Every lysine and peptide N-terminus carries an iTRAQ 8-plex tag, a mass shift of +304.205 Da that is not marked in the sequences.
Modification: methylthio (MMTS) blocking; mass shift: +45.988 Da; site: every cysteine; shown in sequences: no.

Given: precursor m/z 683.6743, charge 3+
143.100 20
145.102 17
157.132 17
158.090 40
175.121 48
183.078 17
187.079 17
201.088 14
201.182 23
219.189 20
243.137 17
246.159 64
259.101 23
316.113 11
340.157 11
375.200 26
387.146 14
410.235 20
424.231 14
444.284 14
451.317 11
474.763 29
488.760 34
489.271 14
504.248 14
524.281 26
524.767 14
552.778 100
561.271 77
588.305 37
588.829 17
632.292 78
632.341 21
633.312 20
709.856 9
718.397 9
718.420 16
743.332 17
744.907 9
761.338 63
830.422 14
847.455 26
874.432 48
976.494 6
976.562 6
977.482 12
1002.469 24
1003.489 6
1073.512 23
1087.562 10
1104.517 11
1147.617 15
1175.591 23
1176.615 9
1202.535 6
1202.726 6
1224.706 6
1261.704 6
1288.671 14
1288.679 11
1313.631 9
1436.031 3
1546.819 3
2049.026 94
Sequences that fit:
  RQEEEAGALEAGEEAR [0.99]
Modifications: only the fixed ones
Chemical formula: C76[13C]7H137N26[15N]O33
Precursor mass error: -3.2 ppm
Share of listed intensity explained: 67%
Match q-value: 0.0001
Precursor neutral mass: 2048.001 Da
Order taken from the database: R1-E3
Peaks accounted for: 158.09 -> y_1-NH3, 175.12 -> y_1, 183.08 -> int EA-H2O, 201.09 -> int EA, 246.16 -> y_2, 316.11 -> int GEE, 375.20 -> y_3, 424.23 -> b_4++, 488.76 -> b_5++, 504.25 -> y_4, 524.28 -> b_6++, 552.78 -> b_7++, 561.27 -> y_5, 588.31 -> b_8++, 632.29 -> y_6, 718.42 -> b_3, 743.33 -> y_7-H2O, 761.34 -> y_7, 830.42 -> b_4-NH3, 847.46 -> b_4, 874.43 -> y_8, 976.49 -> b_5, 1002.47 -> y_10, 1073.51 -> y_11, 1175.59 -> b_8, 1288.68 -> b_9, 2049.03 -> precursor

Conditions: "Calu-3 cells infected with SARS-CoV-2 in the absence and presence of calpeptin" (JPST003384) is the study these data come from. The sample comes from Homo sapiens. Recorded for this sample: strain: Calu-3; material: cells. The enzyme used for digestion was trypsin. The experiment used TripleTOF 5600 as its mass spectrometer.